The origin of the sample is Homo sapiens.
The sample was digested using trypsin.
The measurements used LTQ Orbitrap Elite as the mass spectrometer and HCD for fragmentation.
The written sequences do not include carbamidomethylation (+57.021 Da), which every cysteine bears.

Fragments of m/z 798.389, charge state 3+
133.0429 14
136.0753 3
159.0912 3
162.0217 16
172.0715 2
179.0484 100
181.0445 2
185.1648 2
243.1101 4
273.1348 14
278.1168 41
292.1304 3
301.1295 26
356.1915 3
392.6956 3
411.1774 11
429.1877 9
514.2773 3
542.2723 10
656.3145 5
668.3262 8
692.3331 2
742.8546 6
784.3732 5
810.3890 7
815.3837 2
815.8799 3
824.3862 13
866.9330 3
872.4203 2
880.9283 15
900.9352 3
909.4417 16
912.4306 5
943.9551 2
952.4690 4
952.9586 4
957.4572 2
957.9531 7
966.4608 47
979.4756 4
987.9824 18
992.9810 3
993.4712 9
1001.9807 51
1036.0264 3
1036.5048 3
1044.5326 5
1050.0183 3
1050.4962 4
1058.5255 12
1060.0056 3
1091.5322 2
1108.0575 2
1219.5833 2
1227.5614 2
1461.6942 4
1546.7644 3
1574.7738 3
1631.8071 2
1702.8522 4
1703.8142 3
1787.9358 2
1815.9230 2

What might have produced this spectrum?
HYQINQQWERTYLGNALVC (firm)

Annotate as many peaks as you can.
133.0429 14 immonium C(cam)
136.0753 3 immonium Y
159.0912 3 immonium W
162.0217 16 none
172.0715 2 internal GN
179.0484 100 y1
181.0445 2 none
185.1648 2 none
243.1101 4 internal NQ
273.1348 14 a2
278.1168 41 y2
292.1304 3 internal YQ
301.1295 26 b2
356.1915 3 internal QIN
392.6956 3 none
411.1774 11 b3-H2O
429.1877 9 b3
514.2773 3 a4
542.2723 10 b4
656.3145 5 b5
668.3262 8 none
692.3331 2 b10²⁺
742.8546 6 b11²⁺
784.3732 5 b6
810.3890 7 none
815.3837 2 b12-H2O²⁺
815.8799 3 b12-NH3²⁺
824.3862 13 b12²⁺
866.9330 3 none
872.4203 2 b13-NH3²⁺
880.9283 15 b13²⁺
900.9352 3 none
909.4417 16 y8
912.4306 5 b7
943.9551 2 none
952.4690 4 none
952.9586 4 none
957.4572 2 b15-H2O²⁺
957.9531 7 b15-NH3²⁺
966.4608 47 b15²⁺
979.4756 4 none
987.9824 18 none
992.9810 3 b16-H2O²⁺
993.4712 9 y9-NH3
1001.9807 51 b16²⁺
1036.0264 3 none
1036.5048 3 none
1044.5326 5 none
1050.0183 3 none
1050.4962 4 none
1058.5255 12 b17²⁺
1060.0056 3 none
1091.5322 2 none
1108.0575 2 b18²⁺
1219.5833 2 none
1227.5614 2 b9
1461.6942 4 none
1546.7644 3 none
1574.7738 3 none
1631.8071 2 none
1702.8522 4 none
1703.8142 3 none
1787.9358 2 none
1815.9230 2 none

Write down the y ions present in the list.
y1, y2 and y8.